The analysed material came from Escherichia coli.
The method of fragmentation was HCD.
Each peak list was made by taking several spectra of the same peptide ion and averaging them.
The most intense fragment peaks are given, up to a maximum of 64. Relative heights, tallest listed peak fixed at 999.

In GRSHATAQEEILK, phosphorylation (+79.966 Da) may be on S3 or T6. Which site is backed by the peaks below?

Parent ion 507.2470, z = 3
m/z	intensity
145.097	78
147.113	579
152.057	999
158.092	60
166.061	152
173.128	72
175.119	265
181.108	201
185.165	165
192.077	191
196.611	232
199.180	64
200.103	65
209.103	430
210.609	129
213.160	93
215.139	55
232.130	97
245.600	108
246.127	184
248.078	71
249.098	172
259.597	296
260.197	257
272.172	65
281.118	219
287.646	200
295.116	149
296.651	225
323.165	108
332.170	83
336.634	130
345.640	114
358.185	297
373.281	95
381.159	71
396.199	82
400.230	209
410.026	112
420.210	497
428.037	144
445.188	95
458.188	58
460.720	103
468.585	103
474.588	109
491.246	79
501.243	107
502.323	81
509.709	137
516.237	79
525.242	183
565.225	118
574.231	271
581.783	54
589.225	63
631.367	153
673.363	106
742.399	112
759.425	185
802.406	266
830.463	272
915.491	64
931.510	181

Agreement with b4^2 at 259.597, b5^2 at 295.116 and y8 at 931.510 is found for S3 but not for T6. site: S3 | peptide: GRS[Phospho]HATAQEEILK.

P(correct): 99%
Ion assignments:
147.113,y1
420.210,b4-98
209.103,int HA
259.597,b4^2
830.463,y7
574.231,b10^2
260.197,y2
296.651,b6-98^2
181.108,int HA-28
759.425,y6
246.127,b5-98^2
525.242,b10-98^2
931.510,y8
631.367,y5
295.116,b5^2
509.709,b9^2
336.634,b6-18^2
210.609,b4-98^2
565.225,b10-18^2
345.640,b6^2
742.399,y6-17
474.588,precursor-98^3
501.243,precursor-18^3
460.720,b9-98^2
373.281,y3
445.188,b8^2
332.170,b7-98^2
396.199,b8-98^2
502.323,y4
491.246,b5-98
381.159,b7^2
200.103,int AQ
589.225,b5
458.188,int AQEE
581.783,b11-98^2